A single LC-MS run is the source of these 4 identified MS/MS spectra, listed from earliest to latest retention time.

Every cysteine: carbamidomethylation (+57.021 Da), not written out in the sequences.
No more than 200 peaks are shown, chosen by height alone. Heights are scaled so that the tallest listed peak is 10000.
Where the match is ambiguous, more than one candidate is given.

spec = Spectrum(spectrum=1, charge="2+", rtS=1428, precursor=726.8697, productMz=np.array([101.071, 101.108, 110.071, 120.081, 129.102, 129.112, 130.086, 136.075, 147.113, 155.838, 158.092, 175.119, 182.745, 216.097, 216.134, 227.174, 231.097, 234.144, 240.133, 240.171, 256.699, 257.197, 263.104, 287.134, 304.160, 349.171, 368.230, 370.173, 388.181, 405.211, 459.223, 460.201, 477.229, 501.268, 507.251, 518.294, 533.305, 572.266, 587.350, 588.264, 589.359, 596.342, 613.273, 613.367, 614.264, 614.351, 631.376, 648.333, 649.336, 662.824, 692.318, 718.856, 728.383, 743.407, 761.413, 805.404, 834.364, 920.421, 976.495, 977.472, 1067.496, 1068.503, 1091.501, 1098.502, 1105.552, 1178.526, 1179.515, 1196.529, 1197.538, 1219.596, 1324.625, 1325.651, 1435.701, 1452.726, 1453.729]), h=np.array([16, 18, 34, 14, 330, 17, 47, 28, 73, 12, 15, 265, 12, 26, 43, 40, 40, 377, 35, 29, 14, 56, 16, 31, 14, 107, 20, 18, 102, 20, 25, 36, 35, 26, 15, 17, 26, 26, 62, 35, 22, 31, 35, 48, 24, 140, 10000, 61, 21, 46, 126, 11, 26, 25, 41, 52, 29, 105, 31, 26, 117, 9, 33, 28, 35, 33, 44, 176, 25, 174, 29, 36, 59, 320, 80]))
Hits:
* KKEFDISQQN(+0.98)SK: 90%
Modifications: deamidation on N10
Calculated mass: 1451.7256 Da
Intensity explained: 20%
Bonds covered: 10 of 11
Observed mass: 1451.725 Da
Fragment annotation: 101.071: Q immonium, 101.108: a1, 120.081: F immonium, 129.102: y1-H2O, 130.086: y1-NH3, 147.113: y1, 216.134: y2-H2O, 234.144: y2, 240.171: b2-NH3, 257.197: b2, 349.171: y3, 368.230: b3-H2O, 459.223: y4-H2O, 460.201: y4-NH3, 477.229: y4, 533.305: b4, 588.264: y5-NH3, 648.333: b5, 649.336: b5 M+1, 662.824: y11++, 692.318: y6, 743.407: b6-H2O, 761.413: b6, 805.404: y7, 920.421: y8, 976.495: b8, 1067.496: y9, 1068.503: y9 M+1, 1178.526: y10-H2O, 1179.515: y10-NH3, 1196.529: y10, 1197.538: y10 M+1, 1219.596: b10, 1324.625: y11, 1452.726: precursor, 1453.729: precursor M+1

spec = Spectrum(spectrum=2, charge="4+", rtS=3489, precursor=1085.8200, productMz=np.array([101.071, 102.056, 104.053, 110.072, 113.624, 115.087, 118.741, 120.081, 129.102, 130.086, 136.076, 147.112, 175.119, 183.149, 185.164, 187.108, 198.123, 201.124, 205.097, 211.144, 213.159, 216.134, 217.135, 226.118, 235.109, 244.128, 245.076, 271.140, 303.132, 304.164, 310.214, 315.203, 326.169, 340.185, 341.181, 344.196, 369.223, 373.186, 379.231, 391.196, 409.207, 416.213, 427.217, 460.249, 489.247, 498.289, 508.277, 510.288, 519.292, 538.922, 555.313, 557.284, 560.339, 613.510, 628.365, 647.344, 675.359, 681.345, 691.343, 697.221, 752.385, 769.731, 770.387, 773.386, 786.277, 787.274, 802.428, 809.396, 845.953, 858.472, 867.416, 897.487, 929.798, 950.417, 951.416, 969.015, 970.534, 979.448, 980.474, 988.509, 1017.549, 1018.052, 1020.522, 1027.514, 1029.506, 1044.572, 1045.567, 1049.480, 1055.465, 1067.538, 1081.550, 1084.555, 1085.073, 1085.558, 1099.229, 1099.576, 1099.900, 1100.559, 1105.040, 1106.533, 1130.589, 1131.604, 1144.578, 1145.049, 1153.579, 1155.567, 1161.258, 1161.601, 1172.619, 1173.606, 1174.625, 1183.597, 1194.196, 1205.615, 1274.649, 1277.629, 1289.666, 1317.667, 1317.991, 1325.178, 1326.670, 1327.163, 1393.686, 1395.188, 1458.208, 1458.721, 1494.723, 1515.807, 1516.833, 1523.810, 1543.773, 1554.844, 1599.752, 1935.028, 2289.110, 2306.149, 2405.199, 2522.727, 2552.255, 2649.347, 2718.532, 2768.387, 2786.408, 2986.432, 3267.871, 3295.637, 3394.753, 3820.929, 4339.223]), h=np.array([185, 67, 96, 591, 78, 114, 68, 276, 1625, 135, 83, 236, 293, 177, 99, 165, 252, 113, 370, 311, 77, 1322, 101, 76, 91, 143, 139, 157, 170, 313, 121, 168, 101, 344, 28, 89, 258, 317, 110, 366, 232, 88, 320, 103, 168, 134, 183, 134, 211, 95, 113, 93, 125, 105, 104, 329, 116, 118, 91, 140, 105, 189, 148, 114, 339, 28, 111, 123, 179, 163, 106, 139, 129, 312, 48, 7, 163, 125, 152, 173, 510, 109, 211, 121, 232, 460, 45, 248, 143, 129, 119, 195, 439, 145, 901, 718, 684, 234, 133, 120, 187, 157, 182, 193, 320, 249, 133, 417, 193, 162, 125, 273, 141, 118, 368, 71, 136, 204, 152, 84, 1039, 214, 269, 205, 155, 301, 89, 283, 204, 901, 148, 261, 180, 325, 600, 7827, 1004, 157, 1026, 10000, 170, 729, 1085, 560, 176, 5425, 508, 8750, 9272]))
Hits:
* FGVSKPLESVPIVAEHPFVPPSAPTRPEVYYVSANAMSIR selected as M+1: 90%
Modifications: none
Calculated mass: 4338.2511 Da
Intensity explained: 77%
Bonds covered: 18 of 39
Observed mass: 4339.251 Da (M+1 peak)
Fragment annotation: 102.056: E immonium, 104.053: M immonium, 110.072: H immonium, 120.081: F immonium, 136.076: Y immonium, 175.119: y1, 183.149: internal PL-CO, 185.164: internal IV-CO, 187.108: internal VS, 198.123: internal SK-H2O, 201.124: internal SI, 205.097: b2, 211.144: internal PL, 213.159: internal IV, 216.134: internal SK, 217.135: internal SK M+1, 226.118: internal GVS-H2O, 244.128: internal GVS, 304.164: b3, 315.203: internal VSK, 326.169: internal PEV, 340.185: internal PLE, 344.196: internal PFV, 373.186: b4-H2O, 391.196: b4, 416.213: y8-H2O++, 427.217: internal PLES, 489.247: y4-NH3, 510.288: internal PIVAE, 519.292: b5, 647.344: internal PIVAEH, 691.343: y6, 845.953: b16++, 858.472: b8, 1017.549: b19++, 1018.052: b19++ M+1, 1044.572: b10, 1045.567: b10 M+1, 1085.558: precursor++++, 1099.229: y30+++, 1105.040: y20++, 1144.578: y21-H2O++, 1145.049: y21-NH3++, 1153.579: y21++, 1161.258: y32+++, 1161.601: y32+++ M+1, 1325.178: y24++, 1393.686: y25++, 1458.208: y26++, 1458.721: y26++ M+1, 1599.752: y14, 1935.028: b18, 2289.110: y21-NH3, 2306.149: y21, 2405.199: y22, 2552.255: y23, 2649.347: y24, 2768.387: y25-H2O, 2786.408: y25, 2986.432: y27, 3295.637: y30, 3394.753: y31, 3820.929: y35, 4339.223: precursor

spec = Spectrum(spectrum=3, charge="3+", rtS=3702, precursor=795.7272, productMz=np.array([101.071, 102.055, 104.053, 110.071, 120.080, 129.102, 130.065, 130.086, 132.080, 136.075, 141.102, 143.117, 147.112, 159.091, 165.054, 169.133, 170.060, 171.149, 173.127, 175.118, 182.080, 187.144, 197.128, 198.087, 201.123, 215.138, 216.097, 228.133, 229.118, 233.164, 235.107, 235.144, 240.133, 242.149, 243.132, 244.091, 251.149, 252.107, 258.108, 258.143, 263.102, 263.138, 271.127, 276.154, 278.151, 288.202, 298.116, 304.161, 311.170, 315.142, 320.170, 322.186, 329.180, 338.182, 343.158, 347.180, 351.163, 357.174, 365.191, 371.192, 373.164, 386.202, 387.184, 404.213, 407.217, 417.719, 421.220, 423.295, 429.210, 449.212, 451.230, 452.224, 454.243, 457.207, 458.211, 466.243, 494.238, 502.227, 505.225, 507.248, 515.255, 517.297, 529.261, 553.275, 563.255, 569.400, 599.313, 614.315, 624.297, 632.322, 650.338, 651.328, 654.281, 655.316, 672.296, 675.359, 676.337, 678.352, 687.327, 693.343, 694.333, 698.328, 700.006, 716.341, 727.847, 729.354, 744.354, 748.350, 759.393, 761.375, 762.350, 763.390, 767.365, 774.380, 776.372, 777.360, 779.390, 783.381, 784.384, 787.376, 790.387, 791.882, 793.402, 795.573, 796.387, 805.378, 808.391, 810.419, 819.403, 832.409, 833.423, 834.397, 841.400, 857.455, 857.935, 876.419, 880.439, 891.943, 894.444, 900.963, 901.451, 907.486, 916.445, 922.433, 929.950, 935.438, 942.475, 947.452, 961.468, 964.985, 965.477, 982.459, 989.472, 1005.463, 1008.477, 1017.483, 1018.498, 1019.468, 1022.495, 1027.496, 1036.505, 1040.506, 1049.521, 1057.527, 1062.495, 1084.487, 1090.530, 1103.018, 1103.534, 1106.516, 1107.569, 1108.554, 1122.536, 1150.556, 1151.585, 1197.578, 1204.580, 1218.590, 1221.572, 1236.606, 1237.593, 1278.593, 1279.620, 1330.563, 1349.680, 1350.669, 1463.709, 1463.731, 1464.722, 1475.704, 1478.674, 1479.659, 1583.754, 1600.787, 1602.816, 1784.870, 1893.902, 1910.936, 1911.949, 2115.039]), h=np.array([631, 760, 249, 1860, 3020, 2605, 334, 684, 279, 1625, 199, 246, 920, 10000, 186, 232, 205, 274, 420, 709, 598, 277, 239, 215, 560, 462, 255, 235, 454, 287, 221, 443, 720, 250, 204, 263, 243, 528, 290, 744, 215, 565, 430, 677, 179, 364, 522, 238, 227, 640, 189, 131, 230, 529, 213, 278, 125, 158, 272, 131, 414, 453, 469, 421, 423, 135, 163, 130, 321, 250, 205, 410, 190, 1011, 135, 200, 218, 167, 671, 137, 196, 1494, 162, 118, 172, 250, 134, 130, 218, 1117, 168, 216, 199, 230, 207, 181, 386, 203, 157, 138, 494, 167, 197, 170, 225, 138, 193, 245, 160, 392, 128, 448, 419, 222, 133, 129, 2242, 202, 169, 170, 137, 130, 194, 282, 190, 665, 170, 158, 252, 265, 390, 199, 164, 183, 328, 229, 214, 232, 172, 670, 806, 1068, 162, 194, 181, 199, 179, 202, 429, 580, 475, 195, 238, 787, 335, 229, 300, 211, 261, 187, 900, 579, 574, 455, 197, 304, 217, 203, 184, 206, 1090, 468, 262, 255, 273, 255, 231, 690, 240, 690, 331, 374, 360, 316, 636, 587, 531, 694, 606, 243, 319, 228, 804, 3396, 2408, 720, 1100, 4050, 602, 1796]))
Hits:
* (+27.99)-ELWQSIHNLEAEKFDLQEK: 90%
Modifications: formylation on the N-terminus
Calculated mass: 2384.1648 Da
Intensity explained: 58%
Bonds covered: 16 of 18
Observed mass: 2384.160 Da
Fragment annotation: 101.071: Q immonium, 102.055: E immonium, 110.071: H immonium, 120.080: F immonium, 129.102: y1-H2O, 130.086: y1-NH3, 147.112: y1, 159.091: W immonium, 173.127: internal SI-CO, 198.087: internal QS-H2O, 201.123: internal SI, 216.097: internal QS, 228.133: internal NL, 229.118: internal DL, 235.107: internal FD-CO, 242.149: internal LQ, 243.132: a2, 251.149: internal IH, 252.107: internal HN, 258.108: internal QE, 258.143: y2-H2O, 263.102: internal FD, 271.127: b2, 276.154: y2, 311.170: internal QSI-H2O, 315.142: internal WQ, 320.170: internal SIH-H2O, 329.180: internal QSI, 338.182: internal SIH, 357.174: internal NLE, 365.191: internal IHN, 371.192: internal LQE, 386.202: y3-H2O, 387.184: y3-NH3, 404.213: y3, 429.210: a3, 452.224: internal SIHN, 454.243: y7++, 457.207: b3, 458.211: b3 M+1, 517.297: y4, 614.315: y5-H2O, 632.322: y5, 654.281: b5-H2O, 672.296: b5, 761.375: y6-H2O, 767.365: b6-H2O, 779.390: y6, 891.943: y15-H2O++, 894.444: a7, 900.963: y15++, 907.486: y7, 922.433: b7, 964.985: y16++, 1049.521: y17-NH3++, 1090.530: y9-NH3, 1107.569: y9, 1218.590: y10-H2O, 1236.606: y10, 1278.593: b10, 1349.680: y11, 1463.731: y12, 1464.722: y12 M+1, 1478.674: b12, 1583.754: y13-NH3, 1600.787: y13, 1910.936: y16-H2O, 1911.949: y16-H2O M+1, 2115.039: y17

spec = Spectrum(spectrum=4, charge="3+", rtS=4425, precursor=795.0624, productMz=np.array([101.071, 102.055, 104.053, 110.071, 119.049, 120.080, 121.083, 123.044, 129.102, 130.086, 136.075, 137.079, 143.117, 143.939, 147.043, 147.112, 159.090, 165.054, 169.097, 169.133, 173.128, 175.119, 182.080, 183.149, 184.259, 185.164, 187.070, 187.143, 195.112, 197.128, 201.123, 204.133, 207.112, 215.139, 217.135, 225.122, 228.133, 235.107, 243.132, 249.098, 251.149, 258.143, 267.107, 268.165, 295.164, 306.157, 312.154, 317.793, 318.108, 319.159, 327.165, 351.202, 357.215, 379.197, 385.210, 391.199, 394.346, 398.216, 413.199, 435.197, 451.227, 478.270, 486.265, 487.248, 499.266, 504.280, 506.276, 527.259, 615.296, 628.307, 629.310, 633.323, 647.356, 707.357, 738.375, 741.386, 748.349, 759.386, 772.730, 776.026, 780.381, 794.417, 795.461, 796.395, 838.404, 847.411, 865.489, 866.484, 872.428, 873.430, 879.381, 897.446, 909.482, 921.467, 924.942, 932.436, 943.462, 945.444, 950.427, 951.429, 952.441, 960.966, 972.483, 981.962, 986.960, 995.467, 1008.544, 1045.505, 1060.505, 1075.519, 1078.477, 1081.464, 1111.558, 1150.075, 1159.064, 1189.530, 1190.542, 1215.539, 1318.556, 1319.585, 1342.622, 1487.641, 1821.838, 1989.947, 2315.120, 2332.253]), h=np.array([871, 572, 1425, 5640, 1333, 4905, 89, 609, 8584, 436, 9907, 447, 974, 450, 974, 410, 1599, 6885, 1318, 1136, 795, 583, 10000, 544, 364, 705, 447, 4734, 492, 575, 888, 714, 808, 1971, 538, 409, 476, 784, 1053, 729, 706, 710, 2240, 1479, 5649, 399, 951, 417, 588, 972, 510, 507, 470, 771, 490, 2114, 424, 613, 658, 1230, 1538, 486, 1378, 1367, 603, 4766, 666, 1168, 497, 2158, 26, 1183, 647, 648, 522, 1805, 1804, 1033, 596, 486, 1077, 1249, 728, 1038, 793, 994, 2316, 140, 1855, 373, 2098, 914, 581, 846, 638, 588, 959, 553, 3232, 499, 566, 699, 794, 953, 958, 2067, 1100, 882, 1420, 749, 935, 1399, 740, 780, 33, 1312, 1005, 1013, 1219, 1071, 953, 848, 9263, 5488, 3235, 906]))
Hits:
* FDKIEDMAMLTFLHEPAVLY: 99%
Modifications: none
Calculated mass: 2382.1640 Da
Intensity explained: 52%
Bonds covered: 11 of 19
Observed mass: 2382.165 Da
Fragment annotation: 102.055: E immonium, 104.053: M immonium, 110.071: H immonium, 120.080: F immonium, 121.083: F immonium M+1, 136.075: Y immonium, 137.079: Y immonium M+1, 169.097: internal PA, 182.080: y1, 187.143: internal LT-CO, 197.128: internal LT-H2O, 215.139: internal LT, 225.122: internal IE-H2O, 235.107: a2, 243.132: internal IE, 249.098: internal HE-H2O, 251.149: internal LH, 267.107: internal HE, 268.165: internal PAV, 295.164: y2, 391.199: b3, 398.216: internal FLH, 435.197: internal HEPA, 486.265: b4-H2O, 487.248: b4-NH3, 499.266: internal TFLH, 504.280: b4, 527.259: internal FLHE, 633.323: b5, 748.349: b6, 879.381: b7, 950.427: b8, 951.429: b8 M+1, 986.960: b17-NH3++, 995.467: b17++, 1081.464: b9, 1821.838: b15, 1989.947: b17

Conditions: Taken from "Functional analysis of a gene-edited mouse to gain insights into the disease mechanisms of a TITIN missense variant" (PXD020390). Origin (species): Mus musculus. Heart proteins fractionated into myofilament and cytoplasmic fractions; digestion on S-Trap 96-well plates following the manufacturer's protocol; LC-MS/MS on a Q Exactive. The sample: material: heart. The peptides come from proteins digested with trypsin. Acquisition instrument: Q Exactive.